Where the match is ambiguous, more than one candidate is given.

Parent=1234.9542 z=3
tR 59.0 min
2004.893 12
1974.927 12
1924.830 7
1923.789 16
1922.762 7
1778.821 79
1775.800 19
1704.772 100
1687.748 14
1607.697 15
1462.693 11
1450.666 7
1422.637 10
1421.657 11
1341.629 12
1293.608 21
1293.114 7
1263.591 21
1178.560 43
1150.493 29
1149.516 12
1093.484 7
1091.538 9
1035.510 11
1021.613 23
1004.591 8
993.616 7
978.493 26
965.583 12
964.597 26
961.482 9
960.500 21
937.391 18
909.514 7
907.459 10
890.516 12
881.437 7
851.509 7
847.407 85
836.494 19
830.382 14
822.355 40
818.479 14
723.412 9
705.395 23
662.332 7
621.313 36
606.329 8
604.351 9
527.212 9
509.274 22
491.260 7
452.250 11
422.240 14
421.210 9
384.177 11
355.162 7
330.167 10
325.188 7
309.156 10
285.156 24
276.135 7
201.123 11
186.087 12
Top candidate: K(+57.02)PPNLSITIPPPEKETQAPGEQDSMLPEGFQNR (very low, 25%); else (+57.02)-KPPNLSITIPPPEKETQAPGEQDSMLPEGFQNR (very low, 5%); else none of these (moderate, 70%)
Observed mass: 3701.841 Da
Assignments (top candidate):
1704.772	y15
847.407	y7
1178.560	y10
621.313	y5
1021.613	b9
509.274	internal PPNLS
1293.608	y11
960.500	y8
1775.800	y16
1607.697	y14
830.382	y7-NH3
422.240	internal PPNL
1687.748	y15-NH3
1341.629	y24^2
890.516	b8-H2O
2004.893	y18
201.123	internal LS
1421.657	y12
452.250	internal PPEK
309.156	internal PPN
527.212	internal PGEQD
1091.538	y9
421.210	internal PPPE
1004.591	b9-NH3
355.162	internal APGE
276.135	internal FQ
325.188	internal PNL
993.616	a9
1293.114	y23^2

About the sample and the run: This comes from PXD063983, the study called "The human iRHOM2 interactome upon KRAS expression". Derived from Homo sapiens. Sample details: material: cells (anti-HA immunoprecipitate); genotype: HA-iRhom2 wild type; treatment: GFP control; medium: DMEM high glucose with 10% FBS; extract: anti-HA pull-down, on-bead tryptic digest. Proteolytic enzyme: trypsin. The peptide ions were fragmented by HCD; the mass spectrometer was Q Exactive.